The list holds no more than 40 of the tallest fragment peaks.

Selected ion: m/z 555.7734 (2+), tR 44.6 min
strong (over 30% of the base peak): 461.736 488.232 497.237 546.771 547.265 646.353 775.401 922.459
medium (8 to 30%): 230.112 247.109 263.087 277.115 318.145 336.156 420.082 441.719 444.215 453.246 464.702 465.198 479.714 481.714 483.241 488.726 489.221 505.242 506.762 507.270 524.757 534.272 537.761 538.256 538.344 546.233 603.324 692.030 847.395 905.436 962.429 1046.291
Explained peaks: {"646.353": "y6", "775.401": "y7 +E", "922.459": "y8 +F", "461.736": "y8++", "336.156": "b3 +TSF", "465.198": "b4 +E", "497.237": "b9++", "444.215": "y4-NH3", "905.436": "y8-NH3", "318.145": "b3-H2O", "847.395": "b8-H2O", "488.232": "b9-H2O++", "488.726": "b9-NH3++", "546.771": "precursor-H2O++", "547.265": "precursor-NH3++"}
ID: TSFEGKTNQV
P(correct): 99%
Modified residues: none
Theoretical neutral mass: 1109.5353 Da
Error: -2.7 ppm
Bonds covered: 4 of 9
Source protein: RUN and FYVE domain-containing protein 1 (RUFY1, Q96T51)
Position in protein: 485-494
Taxon: Homo sapiens
Order not shown by the fragments: T1-S2, G5-Q9

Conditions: The material is from Homo sapiens. Recorded for this sample: material: peripheral blood mononuclear cells; clinical group: acute myeloid leukemia; extract: HLA-bound peptides (immunoprecipitation). The experiment did not involve protease digestion of the sample. Fragmentation technique: CID.